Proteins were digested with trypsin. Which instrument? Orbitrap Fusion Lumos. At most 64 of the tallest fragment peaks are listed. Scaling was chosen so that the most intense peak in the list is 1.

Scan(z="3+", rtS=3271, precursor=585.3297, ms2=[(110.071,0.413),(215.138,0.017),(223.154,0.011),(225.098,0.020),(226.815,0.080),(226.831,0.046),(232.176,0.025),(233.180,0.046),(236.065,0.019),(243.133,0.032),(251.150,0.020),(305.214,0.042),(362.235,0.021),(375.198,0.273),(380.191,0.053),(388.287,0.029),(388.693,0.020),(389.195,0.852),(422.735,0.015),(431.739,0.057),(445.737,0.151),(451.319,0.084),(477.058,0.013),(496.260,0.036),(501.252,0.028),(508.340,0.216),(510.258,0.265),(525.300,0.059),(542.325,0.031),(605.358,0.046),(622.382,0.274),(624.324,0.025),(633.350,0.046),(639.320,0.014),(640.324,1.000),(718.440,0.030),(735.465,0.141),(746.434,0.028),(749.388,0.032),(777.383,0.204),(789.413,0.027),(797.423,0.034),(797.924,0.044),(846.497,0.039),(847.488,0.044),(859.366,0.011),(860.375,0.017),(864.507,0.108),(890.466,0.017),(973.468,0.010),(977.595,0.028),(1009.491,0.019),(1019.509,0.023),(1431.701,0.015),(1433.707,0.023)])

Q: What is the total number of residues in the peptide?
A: A total of 10 residues.

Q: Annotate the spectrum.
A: 110.071 imm. H, 215.138 internal LE-28, 223.154 internal HL-28, 243.133 internal LE, 251.150 internal HL, 305.214 whole tag, 362.235 b1, 380.191 b4-18^2, 389.195 b4^2, 445.737 b5^2, 451.319 y1, 501.252 b6-18^2, 508.340 y2, 510.258 b6^2, 525.300 b2, 605.358 y3-17, 622.382 y3, 640.324 b3, 718.440 y4-17, 735.465 y4, 749.388 a4, 777.383 b4, 846.497 y5-18, 847.488 y5-17, 864.507 y5, 890.466 b5, 977.595 y6, 1019.509 b6

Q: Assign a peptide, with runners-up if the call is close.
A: [TMTpro]-GYDHLELNGK[TMTpro] (prob. 0.99)

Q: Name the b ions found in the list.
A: b1, b2, b3, b4, b5 and b6.

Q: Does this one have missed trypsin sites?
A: None were missed.

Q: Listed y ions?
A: y1, y2, y3, y4, y5 and y6.